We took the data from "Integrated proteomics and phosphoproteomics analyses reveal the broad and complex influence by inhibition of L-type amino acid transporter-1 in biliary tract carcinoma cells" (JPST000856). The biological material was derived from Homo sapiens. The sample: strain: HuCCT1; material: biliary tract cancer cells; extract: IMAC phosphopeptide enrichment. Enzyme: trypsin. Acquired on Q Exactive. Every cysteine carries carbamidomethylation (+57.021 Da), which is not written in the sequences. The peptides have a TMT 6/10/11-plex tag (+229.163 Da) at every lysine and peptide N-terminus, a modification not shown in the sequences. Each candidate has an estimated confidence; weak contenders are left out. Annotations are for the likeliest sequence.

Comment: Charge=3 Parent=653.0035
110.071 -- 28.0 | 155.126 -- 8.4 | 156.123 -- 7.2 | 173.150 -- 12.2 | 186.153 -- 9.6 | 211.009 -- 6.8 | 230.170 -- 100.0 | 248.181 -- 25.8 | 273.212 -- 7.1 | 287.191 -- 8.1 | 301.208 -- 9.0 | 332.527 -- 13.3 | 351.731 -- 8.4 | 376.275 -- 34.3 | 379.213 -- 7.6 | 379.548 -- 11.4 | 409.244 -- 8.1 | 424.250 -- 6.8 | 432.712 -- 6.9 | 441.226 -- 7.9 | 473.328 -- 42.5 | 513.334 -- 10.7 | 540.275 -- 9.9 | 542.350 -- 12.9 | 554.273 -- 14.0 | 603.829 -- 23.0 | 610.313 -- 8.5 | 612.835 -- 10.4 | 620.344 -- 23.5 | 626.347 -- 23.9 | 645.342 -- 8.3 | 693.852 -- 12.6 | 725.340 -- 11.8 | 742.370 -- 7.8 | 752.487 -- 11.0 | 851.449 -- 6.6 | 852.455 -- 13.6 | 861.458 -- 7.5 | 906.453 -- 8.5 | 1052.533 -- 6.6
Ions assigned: 376.28 -> y1, 473.33 -> y2, 287.19 -> b1, 424.25 -> b2, 610.31 -> b4, 725.34 -> b5, 441.23 -> b6²⁺, 554.27 -> b8²⁺, 542.35 -> y3-H3PO4, 752.49 -> y5-H3PO4, 432.71 -> b6-NH3²⁺, 693.85 -> b11-H3PO4²⁺, 620.34 -> parent-H3PO4³⁺, 110.07 -> immonium H, 230.17 -> intact tag
Top candidate: GHGEDRPEPLS[Phospho]PK
Match confidence: 99%
Modified residues: phosphorylation on S11; Elemental formula: C76[13C]8H136N21[15N]2O28P; Theoretical neutral mass: 1955.9872 Da; Explained intensity: 55%; From protein: Opioid growth factor receptor (OGFR, Q9NZT2); Residues: 368-380; Protein's organism: Homo sapiens; Observed mass: 1955.989 Da; Cleavage: one end was not made by the enzyme; Residues the ladder does not order: G3-E4, P7-E8, P9-S11